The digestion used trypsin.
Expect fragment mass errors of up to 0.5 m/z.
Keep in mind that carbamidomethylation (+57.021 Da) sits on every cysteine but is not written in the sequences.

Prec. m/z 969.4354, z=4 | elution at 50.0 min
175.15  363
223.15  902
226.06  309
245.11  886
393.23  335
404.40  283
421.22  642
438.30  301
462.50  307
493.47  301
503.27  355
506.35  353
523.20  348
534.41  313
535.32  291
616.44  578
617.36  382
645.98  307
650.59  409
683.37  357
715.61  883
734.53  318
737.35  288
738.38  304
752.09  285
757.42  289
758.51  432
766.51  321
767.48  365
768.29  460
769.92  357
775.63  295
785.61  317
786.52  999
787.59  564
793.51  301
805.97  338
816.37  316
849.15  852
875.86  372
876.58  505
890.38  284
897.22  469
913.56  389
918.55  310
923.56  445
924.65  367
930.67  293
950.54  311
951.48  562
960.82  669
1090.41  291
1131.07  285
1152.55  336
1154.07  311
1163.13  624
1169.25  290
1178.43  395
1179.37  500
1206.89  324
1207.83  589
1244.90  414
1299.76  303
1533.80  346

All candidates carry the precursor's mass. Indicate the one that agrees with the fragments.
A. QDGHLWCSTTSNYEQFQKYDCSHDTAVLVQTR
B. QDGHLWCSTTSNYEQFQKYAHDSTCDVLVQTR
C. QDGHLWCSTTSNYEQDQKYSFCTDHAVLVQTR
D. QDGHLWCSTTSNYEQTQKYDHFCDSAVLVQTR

Answer: C

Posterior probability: 99%
Marked peaks:
mz,ion
175.15,y1
404.40,y3
438.30,b4
462.50,y8 2+
503.27,y4
616.44,y5
715.61,y6
737.35,b6
786.52,y7
787.59,y7 isotope
923.56,y8
1090.41,b18 2+
1163.13,y19 2+
1244.90,y20 2+
1299.76,y11
1533.80,y13